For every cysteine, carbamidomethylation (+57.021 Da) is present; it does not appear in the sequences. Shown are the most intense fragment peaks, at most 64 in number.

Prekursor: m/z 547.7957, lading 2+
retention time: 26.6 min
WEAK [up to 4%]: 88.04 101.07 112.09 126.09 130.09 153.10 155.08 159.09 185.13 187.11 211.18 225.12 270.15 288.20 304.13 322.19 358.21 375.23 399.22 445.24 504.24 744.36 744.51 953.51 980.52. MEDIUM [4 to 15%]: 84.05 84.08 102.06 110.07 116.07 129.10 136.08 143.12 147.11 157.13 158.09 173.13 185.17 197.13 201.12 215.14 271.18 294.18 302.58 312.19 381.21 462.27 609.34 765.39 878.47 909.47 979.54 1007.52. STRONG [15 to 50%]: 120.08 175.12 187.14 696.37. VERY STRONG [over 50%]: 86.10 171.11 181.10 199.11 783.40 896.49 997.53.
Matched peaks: 86.10 imm. L/I; 112.09 imm. R-NH3; 120.08 imm. F; 158.09 y1-NH3; 171.11 a2; 173.13 IS-CO internal; 175.12 y1; 181.10 b2-H2O; 187.14 TI-CO internal; 197.13 TI-H2O internal; 199.11 b2; 201.12 IS internal; 215.14 TI internal; 271.18 y2-NH3; 288.20 y2; 294.18 b3-H2O; 312.19 b3; 358.21 y3-NH3; 375.23 y3; 381.21 b4-H2O; 399.22 b4; 445.24 y4-NH3; 462.27 y4; 609.34 y5; 696.37 y6; 765.39 y7-H2O; 783.40 y7; 878.47 y8-H2O; 896.49 y8; 997.53 y9
Leading candidate: PTISSFSSLR (high, 99%)
Modified residues: none
Molecular formula: C48H79N13O16
Theoretical neutral mass: 1093.5768 Da
Precursor error: +0.1 ppm
Explained intensity: 82%
Bonds covered: 9 of 9
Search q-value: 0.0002
Measured neutral mass: 1093.577 Da

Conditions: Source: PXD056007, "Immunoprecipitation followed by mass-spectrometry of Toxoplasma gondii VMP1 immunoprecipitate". This one is from Toxoplasma gondii RH. Experimental condition: strain: RH TIR1; material: tachyzoites grown in human foreskin fibroblasts; genotype: parental (RHTIR1); treatment: no auxin (IAA); time: 48 h post-infection; extract: anti-HA immunoprecipitate. Digestion enzyme: trypsin. The measurements used Q Exactive HF as the mass spectrometer and HCD for fragmentation.